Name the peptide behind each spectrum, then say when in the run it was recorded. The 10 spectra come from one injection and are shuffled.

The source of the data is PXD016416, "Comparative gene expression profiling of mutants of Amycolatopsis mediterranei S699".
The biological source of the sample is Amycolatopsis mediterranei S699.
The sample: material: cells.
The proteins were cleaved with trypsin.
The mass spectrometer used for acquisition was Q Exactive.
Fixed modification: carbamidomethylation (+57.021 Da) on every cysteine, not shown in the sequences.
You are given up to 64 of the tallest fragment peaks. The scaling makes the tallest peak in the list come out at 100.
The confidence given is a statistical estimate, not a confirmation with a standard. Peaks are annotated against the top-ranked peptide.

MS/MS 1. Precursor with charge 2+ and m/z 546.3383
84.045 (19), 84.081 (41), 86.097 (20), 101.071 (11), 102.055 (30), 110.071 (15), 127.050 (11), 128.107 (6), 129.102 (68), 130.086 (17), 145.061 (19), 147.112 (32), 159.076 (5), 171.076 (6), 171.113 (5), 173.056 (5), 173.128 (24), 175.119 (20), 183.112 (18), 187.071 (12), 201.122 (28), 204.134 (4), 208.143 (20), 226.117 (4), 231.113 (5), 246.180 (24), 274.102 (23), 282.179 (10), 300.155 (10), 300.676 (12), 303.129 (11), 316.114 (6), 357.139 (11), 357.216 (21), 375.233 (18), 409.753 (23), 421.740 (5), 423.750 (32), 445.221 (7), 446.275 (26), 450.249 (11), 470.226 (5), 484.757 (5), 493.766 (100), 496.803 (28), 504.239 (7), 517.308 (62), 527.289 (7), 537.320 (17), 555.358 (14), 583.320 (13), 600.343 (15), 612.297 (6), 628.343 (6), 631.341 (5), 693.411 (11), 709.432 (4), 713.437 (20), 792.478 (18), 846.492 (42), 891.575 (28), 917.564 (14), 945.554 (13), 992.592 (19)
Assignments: y1 +K at 147.112; y2 +V at 246.180; y5 +PGH at 537.320; y6 +R at 693.411; y7 +V at 792.478; y8++ +V at 446.275; y9 +T at 992.592; y9++ at 496.803; b2 +VT at 201.122; b5 +VVR at 555.358; b7 +PG at 709.432; b8 +H at 846.492; b8++ at 423.750; b9 +V at 945.554; y1-H2O at 129.102; y1-NH3 at 130.086; b2-H2O at 183.112; b3-H2O at 282.179; a2 at 173.128; a9 at 917.564; K-NH3 immonium at 84.081; H immonium at 110.071
Ranking:
#1 VTVVRPGHVK (0.99)
Recorded at 24.5 min

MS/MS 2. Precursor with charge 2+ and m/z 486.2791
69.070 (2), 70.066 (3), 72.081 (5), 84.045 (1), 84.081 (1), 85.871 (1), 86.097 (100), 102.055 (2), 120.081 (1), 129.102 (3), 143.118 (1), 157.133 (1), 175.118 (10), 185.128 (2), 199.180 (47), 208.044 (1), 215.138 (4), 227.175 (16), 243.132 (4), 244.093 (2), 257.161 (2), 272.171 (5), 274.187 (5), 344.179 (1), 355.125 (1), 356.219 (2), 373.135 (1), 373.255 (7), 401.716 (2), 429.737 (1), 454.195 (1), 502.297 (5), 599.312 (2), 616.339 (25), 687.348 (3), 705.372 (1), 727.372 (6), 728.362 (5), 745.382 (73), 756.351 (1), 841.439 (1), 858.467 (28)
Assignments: y1 +R at 175.118; y2 +V at 274.187; y3 +V at 373.255; y4 +E at 502.297; y5 +N at 616.339; y6 +E at 745.382; y7 +L at 858.467; y7++ at 429.737; b2 +IL at 227.175; b3 +E at 356.219; y2-NH3 at 257.161; y6-H2O at 727.372; y6-NH3 at 728.362; y7-NH3 at 841.439; a2 at 199.180; internal LE-CO at 215.138; internal LE at 243.132; internal EN at 244.093; internal ENE-H2O at 355.125; internal ENE at 373.135; V immonium at 72.081; E-H2O immonium at 84.045; L/I immonium at 86.097; E immonium at 102.055
Ranking:
#1 ILENEVVR (0.99)
Recorded at 38.4 min

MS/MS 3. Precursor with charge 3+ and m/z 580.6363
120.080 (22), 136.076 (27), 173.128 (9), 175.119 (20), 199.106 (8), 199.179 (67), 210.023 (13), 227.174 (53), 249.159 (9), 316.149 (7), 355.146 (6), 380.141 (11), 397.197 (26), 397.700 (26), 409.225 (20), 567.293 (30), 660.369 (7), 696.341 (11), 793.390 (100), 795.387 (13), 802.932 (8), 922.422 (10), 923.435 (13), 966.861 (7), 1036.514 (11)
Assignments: y1 +R at 175.119; y3 +PH at 409.225; y5 +SA at 567.293; y6 +E at 696.341; y7 +P at 793.390; y7++ at 397.197; y8 +E at 922.422; b2 +LL at 227.174; a2 at 199.179; internal VTD at 316.149; internal TDY at 380.141; Y immonium at 136.076; y7++ M+1 at 397.700
Ranking:
#1 LLVTDYLEPESAPHR (0.99)
Recorded at 44.1 min

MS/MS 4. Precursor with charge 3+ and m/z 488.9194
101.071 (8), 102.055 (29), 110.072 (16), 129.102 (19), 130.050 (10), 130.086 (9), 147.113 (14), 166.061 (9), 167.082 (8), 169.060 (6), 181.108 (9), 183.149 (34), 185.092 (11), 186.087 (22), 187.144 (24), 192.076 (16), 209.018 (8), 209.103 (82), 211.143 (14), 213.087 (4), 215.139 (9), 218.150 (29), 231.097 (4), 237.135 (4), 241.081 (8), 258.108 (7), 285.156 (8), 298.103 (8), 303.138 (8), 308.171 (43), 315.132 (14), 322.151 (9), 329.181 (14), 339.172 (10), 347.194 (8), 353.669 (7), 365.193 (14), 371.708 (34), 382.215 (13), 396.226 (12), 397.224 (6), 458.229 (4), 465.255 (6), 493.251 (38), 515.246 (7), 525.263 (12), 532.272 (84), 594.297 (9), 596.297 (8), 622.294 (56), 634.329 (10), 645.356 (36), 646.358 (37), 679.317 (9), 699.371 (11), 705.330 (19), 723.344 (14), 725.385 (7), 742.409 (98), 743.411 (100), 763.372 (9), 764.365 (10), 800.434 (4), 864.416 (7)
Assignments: y1 +K at 147.113; y2 +A at 218.150; y3 +E at 347.194; y5 +GQ at 532.272; y6 +L at 645.356; y7 +P at 742.409; y7++ at 371.708; b2 +AH at 209.103; b3 +V at 308.171; b4 +G at 365.193; b5 +Q at 493.251; b6 +E at 622.294; b7 +T at 723.344; y1-H2O at 129.102; y1-NH3 at 130.086; y3-H2O at 329.181; y4-NH3 at 458.229; y5-NH3 at 515.246; y7-NH3 at 725.385; b6-NH3++ at 303.138; b7-H2O at 705.330; a2 at 181.108; a5 at 465.255; a6 at 594.297; internal PL-CO at 183.149; internal GQ at 186.087; internal PL at 211.143; internal ET-H2O at 213.087; internal ET at 231.097; internal HV at 237.135; internal QE at 258.108; internal VGQ at 285.156; internal GQE at 315.132; internal PLGQ at 396.226; internal PLGQE at 525.263; Q immonium at 101.071; E immonium at 102.055; H immonium at 110.072
Ranking:
#1 AHVGQETPLGQEAK (0.99)
Recorded at 26.7 min

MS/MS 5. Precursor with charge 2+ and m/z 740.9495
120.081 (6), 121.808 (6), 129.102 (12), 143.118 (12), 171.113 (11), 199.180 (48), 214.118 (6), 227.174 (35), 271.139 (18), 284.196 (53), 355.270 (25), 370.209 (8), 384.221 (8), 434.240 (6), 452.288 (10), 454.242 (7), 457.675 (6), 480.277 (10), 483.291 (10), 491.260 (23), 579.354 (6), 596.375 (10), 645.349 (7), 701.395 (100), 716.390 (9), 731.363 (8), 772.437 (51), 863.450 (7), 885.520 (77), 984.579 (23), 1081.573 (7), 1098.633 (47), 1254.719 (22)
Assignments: y3 +WTK at 434.240; y4 +G at 491.260; y6 +PL at 701.395; y7 +A at 772.437; y8 +L at 885.520; y9 +V at 984.579; y10 +N at 1098.633; y12 +GV at 1254.719; b2 +IL at 227.174; b3 +G at 284.196; b6 +VNV at 596.375; y1-H2O at 129.102; b5-NH3 at 480.277; b6-NH3 at 579.354; a2 at 199.180; internal LG-CO at 143.118; internal LG at 171.113; internal VN at 214.118; internal GVN at 271.139; internal GVNV at 370.209; internal LGVN at 384.221; internal PLGW at 454.242
Ranking:
#1 ILGVNVLAPLGWTK (0.99)
Recorded at 55.5 min

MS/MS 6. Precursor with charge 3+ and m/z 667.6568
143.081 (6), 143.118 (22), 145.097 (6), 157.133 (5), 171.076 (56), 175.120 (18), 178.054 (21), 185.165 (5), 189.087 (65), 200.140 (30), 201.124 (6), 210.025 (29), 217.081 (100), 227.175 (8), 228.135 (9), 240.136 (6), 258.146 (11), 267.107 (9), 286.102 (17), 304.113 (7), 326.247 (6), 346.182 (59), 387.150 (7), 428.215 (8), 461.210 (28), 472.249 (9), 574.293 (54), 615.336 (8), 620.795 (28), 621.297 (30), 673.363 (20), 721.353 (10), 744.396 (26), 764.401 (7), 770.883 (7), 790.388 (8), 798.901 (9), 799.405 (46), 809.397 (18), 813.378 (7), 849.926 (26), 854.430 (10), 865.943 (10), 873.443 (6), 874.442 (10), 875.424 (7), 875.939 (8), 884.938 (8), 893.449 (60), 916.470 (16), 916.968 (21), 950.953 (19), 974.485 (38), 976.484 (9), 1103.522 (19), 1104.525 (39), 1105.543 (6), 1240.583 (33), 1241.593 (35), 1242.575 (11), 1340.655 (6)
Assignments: y1 +R at 175.120; y3 +NG at 346.182; y4 +D at 461.210; y5 +I at 574.293; y6 +V at 673.363; y7 +A at 744.396; y8 +E at 873.443; y9 +T at 974.485; y10 +E at 1103.522; y11 +H at 1240.583; y11++ at 620.795; y15++ at 798.901; b2 +TD at 217.081; b3 +S at 304.113; b15++ at 770.883; y8-H2O++ at 428.215; y15-NH3++ at 790.388; b3-H2O at 286.102; b4-H2O at 387.150; a2 at 189.087; internal VT at 201.124; internal TGV-H2O at 240.136; internal TGV at 258.146; internal HE at 267.107; y11++ M+1 at 621.297; y11 M+1 at 1241.593
Ranking:
#1 TDSTGVTVHETEAVIDNGR (0.99)
Recorded at 37.0 min

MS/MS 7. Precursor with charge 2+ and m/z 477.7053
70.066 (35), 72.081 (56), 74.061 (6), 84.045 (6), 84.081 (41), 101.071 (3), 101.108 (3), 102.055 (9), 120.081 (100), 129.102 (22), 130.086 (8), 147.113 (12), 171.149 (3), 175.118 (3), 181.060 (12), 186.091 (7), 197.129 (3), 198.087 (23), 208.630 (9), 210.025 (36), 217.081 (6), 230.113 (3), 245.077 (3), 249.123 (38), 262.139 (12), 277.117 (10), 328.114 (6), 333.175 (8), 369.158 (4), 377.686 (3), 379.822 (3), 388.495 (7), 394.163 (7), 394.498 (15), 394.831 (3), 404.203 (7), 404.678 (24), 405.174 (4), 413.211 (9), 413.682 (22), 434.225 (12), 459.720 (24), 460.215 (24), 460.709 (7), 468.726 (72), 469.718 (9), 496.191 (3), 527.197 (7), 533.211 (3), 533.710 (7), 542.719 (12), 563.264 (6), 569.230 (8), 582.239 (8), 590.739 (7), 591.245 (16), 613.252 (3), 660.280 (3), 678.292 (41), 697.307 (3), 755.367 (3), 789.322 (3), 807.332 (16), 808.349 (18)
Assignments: y1 +K at 147.113; y2 +D at 262.139; y3 +A at 333.175; y4 +T at 434.225; y5 +E at 563.264; y6 +D at 678.292; y7 +E at 807.332; b2 +FE at 277.117; y1-H2O at 129.102; y1-NH3 at 130.086; y6-H2O at 660.280; y7-H2O at 789.322; a2 at 249.123; T immonium at 74.061; E-H2O immonium at 84.045; K-NH3 immonium at 84.081; K immonium at 101.108; E immonium at 102.055; F immonium at 120.081
Ranking:
#1 FEDETADK (0.99)
Recorded at 26.9 min

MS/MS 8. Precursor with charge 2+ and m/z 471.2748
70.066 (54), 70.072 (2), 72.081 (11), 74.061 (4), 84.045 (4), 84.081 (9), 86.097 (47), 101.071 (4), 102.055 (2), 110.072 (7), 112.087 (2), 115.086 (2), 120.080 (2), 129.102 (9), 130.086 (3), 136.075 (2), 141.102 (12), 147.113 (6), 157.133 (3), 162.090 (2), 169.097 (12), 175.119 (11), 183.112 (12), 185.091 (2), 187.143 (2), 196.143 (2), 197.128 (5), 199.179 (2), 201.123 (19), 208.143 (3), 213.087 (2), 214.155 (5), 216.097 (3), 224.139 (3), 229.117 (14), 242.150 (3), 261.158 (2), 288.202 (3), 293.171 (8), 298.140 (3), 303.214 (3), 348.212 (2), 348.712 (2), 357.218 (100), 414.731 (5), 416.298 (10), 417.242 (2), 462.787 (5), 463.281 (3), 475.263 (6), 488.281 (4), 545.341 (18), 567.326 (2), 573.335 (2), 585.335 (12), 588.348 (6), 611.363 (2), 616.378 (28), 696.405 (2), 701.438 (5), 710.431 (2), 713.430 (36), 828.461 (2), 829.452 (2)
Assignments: y1 +K at 147.113; y2 +R at 303.214; y3 +L at 416.298; y4 +E at 545.341; y5 +A at 616.378; y6 +P at 713.430; y6++ at 357.218; y7 +D at 828.461; y7++ at 414.731; b2 +LD at 229.117; y1-H2O at 129.102; y1-NH3 at 130.086; y6-NH3 at 696.405; y6-H2O++ at 348.212; a2 at 201.123; internal PA-CO at 141.102; internal PA at 169.097; internal DP-CO at 185.091; internal DP at 213.087; internal PAE at 298.140; internal PAELR at 567.326; P immonium at 70.066; E-H2O immonium at 84.045; K-NH3 immonium at 84.081; L/I immonium at 86.097; E immonium at 102.055; R-NH3 immonium at 112.087
Ranking:
#1 LDPAELRK (0.99)
Recorded at 27.4 min

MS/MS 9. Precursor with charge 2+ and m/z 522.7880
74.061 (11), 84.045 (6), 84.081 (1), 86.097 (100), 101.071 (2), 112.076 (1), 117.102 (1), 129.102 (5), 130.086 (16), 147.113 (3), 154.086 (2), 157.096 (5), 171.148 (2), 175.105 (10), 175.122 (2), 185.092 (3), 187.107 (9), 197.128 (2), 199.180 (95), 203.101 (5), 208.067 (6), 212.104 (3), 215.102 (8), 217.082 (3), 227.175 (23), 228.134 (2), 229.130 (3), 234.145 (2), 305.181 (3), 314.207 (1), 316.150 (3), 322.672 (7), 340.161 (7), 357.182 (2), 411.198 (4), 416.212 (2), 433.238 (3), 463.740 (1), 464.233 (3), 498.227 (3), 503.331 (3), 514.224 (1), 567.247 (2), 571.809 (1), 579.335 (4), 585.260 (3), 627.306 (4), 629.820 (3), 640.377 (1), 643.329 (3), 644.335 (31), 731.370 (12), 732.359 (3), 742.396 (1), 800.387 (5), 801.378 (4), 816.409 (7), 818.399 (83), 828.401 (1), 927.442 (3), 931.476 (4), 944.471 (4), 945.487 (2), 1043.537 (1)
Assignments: y1 +K at 147.113; y2 +S at 234.145; y3 +A at 305.181; y4 +Q at 433.238; y6 +PN at 644.335; y6++ at 322.672; y7 +S at 731.370; y8 +S at 818.399; y9 +I at 931.476; b2 +LI at 227.175; b3 +S at 314.207; y1-H2O at 129.102; y1-NH3 at 130.086; y4-NH3 at 416.212; y6-NH3 at 627.306; y7-H2O++ at 357.182; y8-H2O at 800.387; y8-NH3 at 801.378; a2 at 199.180; internal SP-CO at 157.096; internal SP at 185.092; internal PN at 212.104; internal PNQ at 340.161; internal PNQA at 411.198; internal PNQAS at 498.227; Q-NH3 immonium at 84.045; K-NH3 immonium at 84.081; L/I immonium at 86.097; Q immonium at 101.071
Ranking:
#1 LISSPNQASK (0.99)
Recorded at 24.5 min

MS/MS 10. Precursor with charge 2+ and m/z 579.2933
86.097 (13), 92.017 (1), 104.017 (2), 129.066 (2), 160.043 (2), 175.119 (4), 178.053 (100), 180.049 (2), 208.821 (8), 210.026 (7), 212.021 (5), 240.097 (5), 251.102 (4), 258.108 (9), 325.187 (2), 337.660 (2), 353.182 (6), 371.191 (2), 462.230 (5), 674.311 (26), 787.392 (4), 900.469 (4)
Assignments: y1 +R at 175.119; y4 +TAD at 462.230; y6 +PD at 674.311; y6++ at 337.660; y7 +I at 787.392; y8 +I at 900.469; b2 +EQ at 258.108; b3 +I at 371.191; b2-H2O at 240.097; b3-H2O at 353.182; L/I immonium at 86.097
Ranking:
#1 EQIIPDTADR (0.99)
Recorded at 32.7 min